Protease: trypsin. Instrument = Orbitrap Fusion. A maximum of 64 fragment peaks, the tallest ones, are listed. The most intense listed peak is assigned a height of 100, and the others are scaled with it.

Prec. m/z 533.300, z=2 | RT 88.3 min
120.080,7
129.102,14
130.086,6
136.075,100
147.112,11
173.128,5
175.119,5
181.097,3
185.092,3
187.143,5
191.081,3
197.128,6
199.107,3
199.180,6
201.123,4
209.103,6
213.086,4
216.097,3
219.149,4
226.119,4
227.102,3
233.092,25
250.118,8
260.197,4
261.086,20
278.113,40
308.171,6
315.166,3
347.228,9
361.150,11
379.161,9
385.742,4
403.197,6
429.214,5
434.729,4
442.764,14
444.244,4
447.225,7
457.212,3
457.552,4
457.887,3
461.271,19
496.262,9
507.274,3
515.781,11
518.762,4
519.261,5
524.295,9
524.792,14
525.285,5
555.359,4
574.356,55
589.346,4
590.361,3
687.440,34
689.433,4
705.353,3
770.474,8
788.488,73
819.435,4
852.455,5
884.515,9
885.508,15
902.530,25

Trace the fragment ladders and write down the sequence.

The neutral mass of the precursor (m/z 533.300, 2+) is 1064.585 Da.

y ions, from the C-terminus, starting at water plus a proton (19.018):
y1 147.112: +128.094 = K
y2 260.197: +113.085 = L/I
y3 347.228: +87.031 = S
y4 461.271: +114.043 = N
y5 574.356: +113.085 = L/I
y6 687.440: +113.084 = L/I
y7 788.488: +101.048 = T
y8 902.530: +114.042 = N
From the last y ion up to MH+: 163.06 = Y

The b ladder begins at 1.007 (a proton) and is read from the N-terminus:
b2 278.113: +277.106 = a mass that would fit N + Y
b3 379.161: +101.048 = T

It matches YNTLLNSLK, which is 1064.587 Da by calculation. The masses do not tell L from I, so that choice is not read from the ladders.

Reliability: very strong, 99%
Ions assigned:
  129.10 y1-H2O
  130.09 y1-NH3
  136.08 Imm-Y
  147.11 y1
  173.13 internal SL-CO
  201.12 internal SL
  216.10 internal NT
  250.12 a2
  260.20 y2
  261.09 b2-NH3
  278.11 b2
  315.17 internal LNS
  347.23 y3
  361.15 b3-H2O
  379.16 b3
  385.74 y7-H2O 2+
  442.76 y8-H2O 2+
  444.24 y4-NH3
  461.27 y4
  524.30 parent-H2O 2+
  524.79 parent-NH3 2+
  574.36 y5
  687.44 y6
  770.47 y7-H2O
  788.49 y7
  884.52 y8-H2O
  885.51 y8-NH3
  902.53 y8